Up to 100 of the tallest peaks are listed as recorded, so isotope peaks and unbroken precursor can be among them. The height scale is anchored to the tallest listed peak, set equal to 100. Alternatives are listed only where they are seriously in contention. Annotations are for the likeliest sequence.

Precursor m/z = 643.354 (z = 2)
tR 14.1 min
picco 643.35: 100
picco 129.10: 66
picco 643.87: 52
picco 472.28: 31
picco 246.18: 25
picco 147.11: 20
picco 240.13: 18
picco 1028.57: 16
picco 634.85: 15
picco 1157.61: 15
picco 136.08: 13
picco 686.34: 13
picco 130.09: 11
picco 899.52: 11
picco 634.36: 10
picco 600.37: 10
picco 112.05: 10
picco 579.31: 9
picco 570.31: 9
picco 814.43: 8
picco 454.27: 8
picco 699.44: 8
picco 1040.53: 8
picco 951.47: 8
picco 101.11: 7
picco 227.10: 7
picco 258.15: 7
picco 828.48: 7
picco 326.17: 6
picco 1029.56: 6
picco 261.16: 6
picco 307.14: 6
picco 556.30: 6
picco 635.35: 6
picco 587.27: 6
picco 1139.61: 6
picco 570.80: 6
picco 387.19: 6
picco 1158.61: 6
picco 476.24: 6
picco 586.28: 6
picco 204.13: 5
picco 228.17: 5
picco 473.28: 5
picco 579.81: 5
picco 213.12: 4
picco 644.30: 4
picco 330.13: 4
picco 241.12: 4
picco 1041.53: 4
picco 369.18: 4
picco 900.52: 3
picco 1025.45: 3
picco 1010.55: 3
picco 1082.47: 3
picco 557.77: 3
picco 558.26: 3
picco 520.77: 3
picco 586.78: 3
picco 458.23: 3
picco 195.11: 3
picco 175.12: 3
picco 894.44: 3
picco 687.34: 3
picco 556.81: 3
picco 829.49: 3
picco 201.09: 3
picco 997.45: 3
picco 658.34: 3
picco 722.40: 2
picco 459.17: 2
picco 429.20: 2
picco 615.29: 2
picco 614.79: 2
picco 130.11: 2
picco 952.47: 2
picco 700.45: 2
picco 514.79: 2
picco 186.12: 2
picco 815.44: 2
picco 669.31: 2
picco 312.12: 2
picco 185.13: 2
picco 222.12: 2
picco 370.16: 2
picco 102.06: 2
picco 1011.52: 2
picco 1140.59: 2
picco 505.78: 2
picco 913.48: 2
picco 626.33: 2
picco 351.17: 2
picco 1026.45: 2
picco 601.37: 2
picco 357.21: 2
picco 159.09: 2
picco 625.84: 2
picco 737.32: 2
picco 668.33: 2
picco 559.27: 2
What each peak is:
| m/z | ion |
|---|---|
| 147.11 | y1 +K |
| 246.18 | y2 +V |
| 472.28 | y4 +PE |
| 600.37 | y5 +K |
| 699.44 | y6 +V |
| 828.48 | y7 +E |
| 899.52 | y8 +A |
| 1028.57 | y9 +E |
| 514.79 | y9(2+) |
| 1157.61 | y10 +E |
| 579.31 | y10(2+) |
| 258.15 | b2 +KE |
| 387.19 | b3 +E |
| 458.23 | b4 +A |
| 587.27 | b5 +E |
| 686.34 | b6 +V |
| 814.43 | b7 +K |
| 1040.53 | b9 +PE |
| 520.77 | b9(2+) |
| 129.10 | y1-H2O |
| 130.09 | y1-NH3 |
| 228.17 | y2-H2O |
| 357.21 | y3-H2O |
| 454.27 | y4-H2O |
| 1010.55 | y9-H2O |
| 505.78 | y9-H2O(2+) |
| 1140.59 | y10-NH3 |
| 240.13 | b2-H2O |
| 241.12 | b2-NH3 |
| 369.18 | b3-H2O |
| 370.16 | b3-NH3 |
| 668.33 | b6-H2O |
| 669.31 | b6-NH3 |
| 101.11 | a1 |
| 658.34 | a6 |
| 643.35 | precursor(2+) |
| 201.09 | EA internal |
| 227.10 | PE internal |
| 312.12 | EEA-H2O internal |
| 326.17 | PEV internal |
| 330.13 | EEA internal |
| 429.20 | EAEV internal |
| 459.17 | EEAE internal |
| 102.06 | imm E |
| 130.11 | y1-H2O M+1 |
| 473.28 | y4 M+1 |
| 579.81 | y10(2+) M+1 |
| 601.37 | y5 M+1 |
| 687.34 | b6 M+1 |
| 700.45 | y6 M+1 |
| 815.44 | b7 M+1 |
| 829.49 | y7 M+1 |
| 900.52 | y8 M+1 |
| 1029.56 | y9 M+1 |
| 1041.53 | b9 M+1 |
| 1158.61 | y10 M+1 |
Likeliest peptide: KEEAEVKPEVK
ID confidence: 99%
Modified residues: none | Elemental formula: C56H96N14O20 | Backbone bonds with an ion: 9 of 10 | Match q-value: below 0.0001 | Protein match: Eukaryotic translation initiation factor 3 subunit J (EIF3J, O75822) | Location: 60-70 | Precursor neutral mass: 1284.693 Da | Order not shown by the fragments: P8-E9

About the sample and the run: The sample was taken from Homo sapiens. The sample: time: 1 h; method: label-free. Digestion of the proteins employed trypsin. Ion dissociation was performed by HCD.